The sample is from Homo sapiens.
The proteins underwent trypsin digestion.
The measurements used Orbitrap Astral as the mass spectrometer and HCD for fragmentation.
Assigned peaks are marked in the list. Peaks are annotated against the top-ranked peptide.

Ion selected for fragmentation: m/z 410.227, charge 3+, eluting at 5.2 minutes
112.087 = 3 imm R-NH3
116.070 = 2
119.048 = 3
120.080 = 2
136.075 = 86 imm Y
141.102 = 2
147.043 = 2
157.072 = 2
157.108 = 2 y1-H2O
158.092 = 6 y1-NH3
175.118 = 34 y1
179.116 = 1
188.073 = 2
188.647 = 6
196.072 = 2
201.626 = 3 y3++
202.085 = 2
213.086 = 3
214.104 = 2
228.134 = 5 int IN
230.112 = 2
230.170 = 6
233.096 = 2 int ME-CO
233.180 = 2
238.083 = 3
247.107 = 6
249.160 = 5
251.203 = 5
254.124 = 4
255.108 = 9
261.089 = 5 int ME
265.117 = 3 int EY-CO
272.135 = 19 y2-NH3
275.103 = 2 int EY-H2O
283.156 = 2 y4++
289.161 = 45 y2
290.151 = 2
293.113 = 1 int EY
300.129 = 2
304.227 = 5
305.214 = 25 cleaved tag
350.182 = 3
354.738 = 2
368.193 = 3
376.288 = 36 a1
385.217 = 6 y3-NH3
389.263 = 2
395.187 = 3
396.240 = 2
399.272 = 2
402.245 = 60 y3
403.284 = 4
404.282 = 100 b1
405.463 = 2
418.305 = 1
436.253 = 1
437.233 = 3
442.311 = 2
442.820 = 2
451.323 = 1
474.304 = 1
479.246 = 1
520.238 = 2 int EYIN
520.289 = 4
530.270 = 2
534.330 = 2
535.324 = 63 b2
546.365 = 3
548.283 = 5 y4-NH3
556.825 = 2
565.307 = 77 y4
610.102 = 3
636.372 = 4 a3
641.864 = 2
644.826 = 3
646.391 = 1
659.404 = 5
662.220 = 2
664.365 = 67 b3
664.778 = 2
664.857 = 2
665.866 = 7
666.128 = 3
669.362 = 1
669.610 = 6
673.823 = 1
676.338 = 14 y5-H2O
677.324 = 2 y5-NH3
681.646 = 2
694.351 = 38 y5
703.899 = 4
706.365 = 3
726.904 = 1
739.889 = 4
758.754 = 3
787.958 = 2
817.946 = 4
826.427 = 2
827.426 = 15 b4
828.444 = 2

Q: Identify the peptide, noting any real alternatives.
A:
1. [TMTpro]-VMEYINR, confident, 99%

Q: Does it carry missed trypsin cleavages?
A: Zero missed sites.